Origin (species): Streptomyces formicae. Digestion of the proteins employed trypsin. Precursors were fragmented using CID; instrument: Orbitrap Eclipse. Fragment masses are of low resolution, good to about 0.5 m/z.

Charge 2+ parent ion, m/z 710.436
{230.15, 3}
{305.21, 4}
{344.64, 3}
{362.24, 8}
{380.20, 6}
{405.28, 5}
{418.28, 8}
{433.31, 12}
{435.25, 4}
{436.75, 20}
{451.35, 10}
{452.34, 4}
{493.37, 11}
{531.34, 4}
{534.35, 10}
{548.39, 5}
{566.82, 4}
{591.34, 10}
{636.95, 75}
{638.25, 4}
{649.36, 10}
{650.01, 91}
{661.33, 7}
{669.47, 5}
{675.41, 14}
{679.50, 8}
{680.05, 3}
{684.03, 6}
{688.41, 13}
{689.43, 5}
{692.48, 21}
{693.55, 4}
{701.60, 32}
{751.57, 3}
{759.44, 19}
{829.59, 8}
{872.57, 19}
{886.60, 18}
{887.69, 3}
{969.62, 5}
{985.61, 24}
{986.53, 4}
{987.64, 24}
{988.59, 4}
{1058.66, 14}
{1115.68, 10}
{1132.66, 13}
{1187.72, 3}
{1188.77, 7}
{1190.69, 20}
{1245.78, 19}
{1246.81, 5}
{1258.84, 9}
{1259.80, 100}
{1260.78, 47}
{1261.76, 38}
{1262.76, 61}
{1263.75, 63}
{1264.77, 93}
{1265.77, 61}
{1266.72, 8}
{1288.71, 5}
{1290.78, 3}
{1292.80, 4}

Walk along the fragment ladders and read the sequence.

The precursor ion (m/z 710.436, charge 2+) has a neutral mass of 1418.857 Da.

y series | from C-terminus | start H2O + H+ (19.018):
y? 435.25: +416.23 = a gap, left open
y? 548.39: +113.14 = L/I
y? 661.33: +112.94 = L/I
y? 829.59: +168.26 = a gap, perhaps A + P
y? 886.60: +57.01 = G
y? 987.64: +101.04 = T
y? 1058.66: +71.02 = A
Final y -> MH+: 361.20 = G with the terminal +304.21

Here is the b series, read from the N-terminus and starting from a proton (1.007):
b1 362.24: +361.23 = G with the terminal +304.21
b2 433.31: +71.07 = A
b3 534.35: +101.04 = T
b4 591.34: +56.99 = G
b5 688.41: +97.07 = P
b6 759.44: +71.03 = A
b7 872.57: +113.13 = L/I
b8 985.61: +113.04 = L/I
b9 1132.66: +147.05 = F
b10 1245.78: +113.12 = L/I
(MH+ - H2O) less the final b ion: 156.07 = R

Match = [TMTpro]-GATGPALLFLR, mass (calc.) = 1418.857 Da. The steps do not tell L from I, so the letters chosen there are not shown by the ladders.

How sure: 99%
Identified fragments:
| m/z | ion |
|---|---|
| 435.25 | y3 |
| 548.39 | y4 |
| 661.33 | y5 |
| 829.59 | y7 |
| 886.60 | y8 |
| 987.64 | y9 |
| 1058.66 | y10 |
| 362.24 | b1 |
| 433.31 | b2 |
| 534.35 | b3 |
| 591.34 | b4 |
| 688.41 | b5 |
| 759.44 | b6 |
| 872.57 | b7 |
| 985.61 | b8 |
| 1132.66 | b9 |
| 1245.78 | b10 |
| 418.28 | y3-17 |
| 531.34 | y4-17 |
| 969.62 | y9-18 |
| 405.28 | a2 |
| 701.60 | parent-18^2 |
| 689.43 | b5 iso1 |
| 887.69 | y8 iso1 |
| 986.53 | b8 iso1 |
| 988.59 | y9 iso1 |
| 1246.81 | b10 iso1 |